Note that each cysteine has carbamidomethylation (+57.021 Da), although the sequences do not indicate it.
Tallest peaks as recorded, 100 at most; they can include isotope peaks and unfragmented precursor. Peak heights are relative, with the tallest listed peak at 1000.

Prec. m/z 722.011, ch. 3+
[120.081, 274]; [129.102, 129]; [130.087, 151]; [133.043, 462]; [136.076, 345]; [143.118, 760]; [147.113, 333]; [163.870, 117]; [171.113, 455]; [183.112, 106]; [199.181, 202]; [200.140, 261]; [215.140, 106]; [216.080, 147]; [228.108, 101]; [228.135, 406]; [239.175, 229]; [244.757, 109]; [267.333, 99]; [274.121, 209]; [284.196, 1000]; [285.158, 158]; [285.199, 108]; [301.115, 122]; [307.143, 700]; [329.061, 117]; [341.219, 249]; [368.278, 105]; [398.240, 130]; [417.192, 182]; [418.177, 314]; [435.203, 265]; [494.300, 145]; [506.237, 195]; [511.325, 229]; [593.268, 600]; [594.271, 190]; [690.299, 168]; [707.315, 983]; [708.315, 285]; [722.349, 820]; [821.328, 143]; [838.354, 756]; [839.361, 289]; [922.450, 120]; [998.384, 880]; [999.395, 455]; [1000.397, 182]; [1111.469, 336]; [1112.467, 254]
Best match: GIIINLENGELCMNSAQCK - almost certain, 99%
Modifications: only the fixed ones
Elemental formula: C88H150N26O31S3
Monoisotopic mass: 2163.0122 Da
From protein: Colipase (CLPS, P04118)
Protein positions: 23-41
Taxon: Homo sapiens
Order not shown by the fragments: G1-I2, I4-N5, L6-E10
Labelled peaks: 284.20 b3, 707.32 y6, 998.38 y8, 143.12 a2, 838.35 y7, 307.14 y2, 593.27 y5, 133.04 C(cam) immonium, 171.11 b2, 999.40 y8 M+1, 228.14 int(IN), 1111.47 y9, 147.11 y1, 418.18 y3-NH3, 839.36 y7 M+1, 708.32 y6 M+1, 435.20 y3, 200.14 int(IN-CO), 1112.47 y9 M+1, 341.22 int(IIN), 511.33 b5, 274.12 int(LC), 506.24 y4, 594.27 y5 M+1, 417.19 y3-H2O, 1000.40 y8 M+2, 130.09 y1-NH3, 494.30 b5-NH3, 821.33 y7-NH3, 129.10 y1-H2O, 301.12 int(ENG), 285.20 b3 M+1

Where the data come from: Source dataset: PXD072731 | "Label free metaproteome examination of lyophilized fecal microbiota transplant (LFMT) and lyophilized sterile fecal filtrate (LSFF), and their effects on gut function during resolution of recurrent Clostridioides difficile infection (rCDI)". The sample material stems from Homo sapiens. Digestion was done with trypsin. Instrument: Orbitrap Exploris 480, HCD.